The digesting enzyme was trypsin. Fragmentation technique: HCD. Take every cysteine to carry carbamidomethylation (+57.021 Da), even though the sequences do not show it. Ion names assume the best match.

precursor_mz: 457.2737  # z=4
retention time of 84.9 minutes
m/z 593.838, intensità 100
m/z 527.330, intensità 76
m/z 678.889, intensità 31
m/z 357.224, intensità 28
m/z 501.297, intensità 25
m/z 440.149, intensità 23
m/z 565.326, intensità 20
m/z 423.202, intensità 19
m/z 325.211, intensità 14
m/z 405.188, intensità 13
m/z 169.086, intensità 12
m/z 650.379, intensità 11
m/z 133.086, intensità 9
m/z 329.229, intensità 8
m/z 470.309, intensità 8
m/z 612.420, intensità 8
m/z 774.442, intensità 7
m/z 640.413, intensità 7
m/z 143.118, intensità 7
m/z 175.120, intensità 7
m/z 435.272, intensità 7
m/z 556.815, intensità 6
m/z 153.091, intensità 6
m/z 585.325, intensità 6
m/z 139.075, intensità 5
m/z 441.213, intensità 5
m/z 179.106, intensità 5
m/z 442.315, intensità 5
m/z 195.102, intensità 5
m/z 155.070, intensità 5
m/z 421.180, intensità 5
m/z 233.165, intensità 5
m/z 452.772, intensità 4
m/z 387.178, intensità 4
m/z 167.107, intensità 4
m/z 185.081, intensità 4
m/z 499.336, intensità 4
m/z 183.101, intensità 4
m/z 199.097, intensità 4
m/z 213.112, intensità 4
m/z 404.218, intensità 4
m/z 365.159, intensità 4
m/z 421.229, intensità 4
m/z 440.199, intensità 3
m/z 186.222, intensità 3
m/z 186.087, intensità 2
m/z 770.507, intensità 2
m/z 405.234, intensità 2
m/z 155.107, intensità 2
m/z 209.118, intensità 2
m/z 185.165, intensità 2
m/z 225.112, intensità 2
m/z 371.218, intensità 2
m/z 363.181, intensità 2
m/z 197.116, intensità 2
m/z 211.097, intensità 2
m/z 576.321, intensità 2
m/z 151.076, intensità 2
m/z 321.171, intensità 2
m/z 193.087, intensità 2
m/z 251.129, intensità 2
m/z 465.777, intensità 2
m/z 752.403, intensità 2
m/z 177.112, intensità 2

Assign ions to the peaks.
175.12 is y1; 435.27 is y3; 465.78 is y7++; 501.30 is y8++; 565.33 is y9++; 593.84 is y10++; 650.38 is y11++; 678.89 is y12++; 357.22 is b3; 470.31 is b4; 527.33 is b5; 640.41 is b6; 556.82 is y9-NH3++; 585.33 is y10-NH3++; 329.23 is a3; 442.32 is a4; 499.34 is a5; 612.42 is a6; 452.77 is prec-H2O++++; 186.09 is GQ internal

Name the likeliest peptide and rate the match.
- RSILGLGQARPLEFLR - confident

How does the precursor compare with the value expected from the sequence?
The error is -1.6 ppm relative to the theoretical m/z of 457.2744.